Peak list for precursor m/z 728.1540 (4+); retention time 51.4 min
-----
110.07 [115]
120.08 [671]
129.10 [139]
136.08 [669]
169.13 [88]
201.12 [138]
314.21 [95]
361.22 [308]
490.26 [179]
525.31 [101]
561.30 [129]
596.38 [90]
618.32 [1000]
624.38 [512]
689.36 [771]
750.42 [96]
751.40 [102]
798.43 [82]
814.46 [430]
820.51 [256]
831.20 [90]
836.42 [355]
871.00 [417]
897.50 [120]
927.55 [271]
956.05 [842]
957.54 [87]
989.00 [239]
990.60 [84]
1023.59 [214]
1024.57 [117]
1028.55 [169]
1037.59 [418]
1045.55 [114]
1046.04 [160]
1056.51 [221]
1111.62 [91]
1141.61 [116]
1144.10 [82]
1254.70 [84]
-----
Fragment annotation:
- 361.22: y(3) +VSR
- 490.26: y(4) +E
- 561.30: y(5) +A
- 618.32: y(6) +G
- 689.36: y(7) +A
- 836.42: y(8) +F
- 1056.51: y(10) +GY
- 989.00: y(19)++
- 1045.55: y(20)++ +L
- 525.31: b(5)
- 624.38: b(6) +V
- 820.51: b(8) +PV
- 990.60: b(10) +LG
- 750.42: b(15)++
- 814.46: b(16)++ +Q
- 871.00: b(17)++ +L
- 927.55: b(18)++ +L
- 956.05: b(19)++ +G
- 1037.59: b(20)++ +Y
- 596.38: a(6)
- 110.07: imm(H)
- 120.08: imm(F)
- 136.08: imm(Y)
Proposed peptide: RLPASVPVLGVCLGHQLLGYFAGAEVSR
Certainty: near certain, 99%
Precursor mass error: +4.2 ppm
Matched intensity: 81%
Bond coverage: 16 of 27
Protein: Anthranilate phosphoribosyltransferase (trpD, B2ULG6)
Species: Akkermansia muciniphila
Residues whose order the peaks leave open: R1-S5, P7-V8, V11-H15, V26-R28

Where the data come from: The material is from Akkermansia muciniphila ATCC BAA-835. Experimental condition: strain: MucT (ATCC BAA-835); material: cells; medium: basal medium; treatment: vehicle control; time: 21 h. The peptides result from digestion with trypsin. Measured on Orbitrap Exploris 480 (HCD).